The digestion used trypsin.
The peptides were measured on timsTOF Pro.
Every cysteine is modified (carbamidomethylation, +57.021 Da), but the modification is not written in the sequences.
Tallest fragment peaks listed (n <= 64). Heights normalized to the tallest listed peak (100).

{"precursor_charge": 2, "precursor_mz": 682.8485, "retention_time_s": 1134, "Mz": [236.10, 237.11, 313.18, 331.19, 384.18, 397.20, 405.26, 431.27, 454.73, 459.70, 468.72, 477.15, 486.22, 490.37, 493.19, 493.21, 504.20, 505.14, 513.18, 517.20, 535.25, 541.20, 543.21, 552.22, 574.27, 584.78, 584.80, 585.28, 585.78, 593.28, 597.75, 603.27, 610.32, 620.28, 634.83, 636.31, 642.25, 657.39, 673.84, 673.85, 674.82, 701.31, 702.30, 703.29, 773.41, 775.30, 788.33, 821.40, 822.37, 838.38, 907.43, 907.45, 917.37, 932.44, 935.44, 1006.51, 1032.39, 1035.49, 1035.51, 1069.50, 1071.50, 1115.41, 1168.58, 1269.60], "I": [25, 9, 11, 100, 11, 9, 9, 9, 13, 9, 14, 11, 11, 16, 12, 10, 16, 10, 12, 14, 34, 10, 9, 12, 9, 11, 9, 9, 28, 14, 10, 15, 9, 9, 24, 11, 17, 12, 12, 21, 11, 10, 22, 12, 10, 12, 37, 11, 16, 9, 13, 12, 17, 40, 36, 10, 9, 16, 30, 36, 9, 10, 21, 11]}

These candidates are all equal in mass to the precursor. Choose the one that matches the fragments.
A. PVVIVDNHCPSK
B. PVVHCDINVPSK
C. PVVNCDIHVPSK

Answer: B
The b and y ion matches total 5 for A, 10 for B and 6 for C.

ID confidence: high
Assignments:
y3+: 331.19
b8-NH3++: 459.70
y9++: 535.25
y10++: 584.80
b5+: 593.28
y6+: 657.39
p-H2O++: 673.85
b7+: 821.40
a8+: 907.45
y8+: 932.44
b8+: 935.44
y9+: 1069.50
y10+: 1168.58